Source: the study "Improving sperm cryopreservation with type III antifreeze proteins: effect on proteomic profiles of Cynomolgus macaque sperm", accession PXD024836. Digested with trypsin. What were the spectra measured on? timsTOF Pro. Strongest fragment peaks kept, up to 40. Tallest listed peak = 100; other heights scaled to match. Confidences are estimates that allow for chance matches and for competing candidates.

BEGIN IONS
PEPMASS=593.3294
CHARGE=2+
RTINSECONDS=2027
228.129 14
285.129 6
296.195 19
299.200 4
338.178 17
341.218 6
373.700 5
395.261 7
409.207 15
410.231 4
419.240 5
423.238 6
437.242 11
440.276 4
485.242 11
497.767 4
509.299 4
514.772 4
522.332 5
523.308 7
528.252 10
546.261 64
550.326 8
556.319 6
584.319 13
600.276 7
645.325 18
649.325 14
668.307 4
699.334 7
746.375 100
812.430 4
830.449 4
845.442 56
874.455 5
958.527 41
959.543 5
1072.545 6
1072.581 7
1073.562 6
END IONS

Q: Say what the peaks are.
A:
409.21  y3+
546.26  y4+
645.33  y5+
746.38  y6+
373.70  y6++
845.44  y7+
958.53  y8+
1072.58  y9+
228.13  b2+
341.22  b3+
440.28  b4+
528.25  y4-H2O+
584.32  prec-H2O++
285.13  HF internal
338.18  TVH internal
485.24  TVHF internal

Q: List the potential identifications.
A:
  LNLVTVHFDK (99%)

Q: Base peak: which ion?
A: m/z: 746.375 | Ion: y6+ | Description: the last 6 residues (TVHFDK), charge 1+

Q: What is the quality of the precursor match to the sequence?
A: The m/z calculates to 593.3350, so the error is -9.4 ppm.

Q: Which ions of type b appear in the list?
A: b2, b3 and b4.

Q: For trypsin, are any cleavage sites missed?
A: There are none.